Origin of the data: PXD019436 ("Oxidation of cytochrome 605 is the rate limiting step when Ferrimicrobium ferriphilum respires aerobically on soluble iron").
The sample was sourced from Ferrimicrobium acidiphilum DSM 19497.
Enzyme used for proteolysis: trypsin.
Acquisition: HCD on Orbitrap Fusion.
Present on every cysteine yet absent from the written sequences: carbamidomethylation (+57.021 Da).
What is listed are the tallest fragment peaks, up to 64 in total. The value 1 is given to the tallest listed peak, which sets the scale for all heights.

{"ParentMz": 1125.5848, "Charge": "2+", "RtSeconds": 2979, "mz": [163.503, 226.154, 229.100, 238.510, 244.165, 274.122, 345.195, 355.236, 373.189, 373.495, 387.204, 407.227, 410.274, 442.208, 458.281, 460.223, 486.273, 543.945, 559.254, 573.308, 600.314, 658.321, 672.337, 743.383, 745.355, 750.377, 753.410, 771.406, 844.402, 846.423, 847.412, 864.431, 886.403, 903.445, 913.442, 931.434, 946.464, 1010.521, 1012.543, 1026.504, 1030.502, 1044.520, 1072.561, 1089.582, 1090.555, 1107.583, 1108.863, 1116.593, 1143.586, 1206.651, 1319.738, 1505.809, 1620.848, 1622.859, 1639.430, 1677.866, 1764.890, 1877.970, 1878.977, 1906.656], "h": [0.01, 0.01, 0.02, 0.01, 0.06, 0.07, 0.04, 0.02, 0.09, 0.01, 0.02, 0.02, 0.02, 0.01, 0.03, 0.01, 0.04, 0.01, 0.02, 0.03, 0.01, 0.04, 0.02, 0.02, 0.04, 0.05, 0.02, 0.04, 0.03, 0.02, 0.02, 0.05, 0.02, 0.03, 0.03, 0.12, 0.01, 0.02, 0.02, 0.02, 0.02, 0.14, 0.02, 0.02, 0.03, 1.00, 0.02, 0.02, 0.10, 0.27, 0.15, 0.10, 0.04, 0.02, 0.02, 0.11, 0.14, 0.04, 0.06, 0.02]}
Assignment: AAMVLSGDWLVPFLNQTYPK (confidence 99%)
PTMs: none; Calculated mass: 2249.1555 Da; Error: -0.2 ppm; Intensity explained: 82%; Cleavages seen: 13 of 19; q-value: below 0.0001; Precursor neutral mass: 2249.155 Da; Order taken from the database: A1-M3, F13-L14, N15-T17, P19-K20
Annotation: {"y2-H2O+": 226.154, "y2+": 244.165, "b3+": 274.122, "a4+": 345.195, "b4+": 373.189, "y3+": 407.227, "a5+": 458.281, "b5+": 486.273, "b6+": 573.308, "PFLNQ internal": 600.314, "b8+": 745.355, "y6+": 750.377, "y12++": 753.410, "b9+": 931.434, "y8+": 1010.521, "b10-H2O+": 1026.504, "b10+": 1044.520, "y9-H2O+": 1089.582, "y9-NH3+": 1090.555, "y9+": 1107.583, "b11+": 1143.586, "y10+": 1206.651, "y11+": 1319.738, "y12+": 1505.809, "y13+": 1620.848, "y14+": 1677.866, "y15+": 1764.890, "y16+": 1877.970, "y16+ 13C": 1878.977}